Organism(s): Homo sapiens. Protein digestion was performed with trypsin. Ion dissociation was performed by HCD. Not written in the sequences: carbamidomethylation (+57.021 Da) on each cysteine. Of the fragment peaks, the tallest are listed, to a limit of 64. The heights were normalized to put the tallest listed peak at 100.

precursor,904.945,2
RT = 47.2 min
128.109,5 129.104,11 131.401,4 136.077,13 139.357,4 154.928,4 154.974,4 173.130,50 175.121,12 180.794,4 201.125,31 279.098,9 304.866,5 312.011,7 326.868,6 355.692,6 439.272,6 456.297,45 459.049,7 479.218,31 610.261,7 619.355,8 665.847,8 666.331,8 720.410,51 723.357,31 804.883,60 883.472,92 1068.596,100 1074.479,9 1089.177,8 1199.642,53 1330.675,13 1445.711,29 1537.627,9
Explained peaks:
Y immonium: 136.077
a2: 173.130
y1: 175.121
b2: 201.125
int. YD: 279.098
y4-NH3: 439.272
y4: 456.297
b4: 479.218
b5: 610.261
y5: 619.355
y11^2: 665.847
y6: 720.410
y12^2: 723.357
y13^2: 804.883
y7: 883.472
y9: 1068.596
y10: 1199.642
y11: 1330.675
y12: 1445.711
Rank 1: SIYDMMGKYTYPALR (very strong)
Chemical formula: C82H125N19O23S2
Bond coverage: 10 of 14
Taxon: Homo sapiens
Neutral mass: 1807.875 Da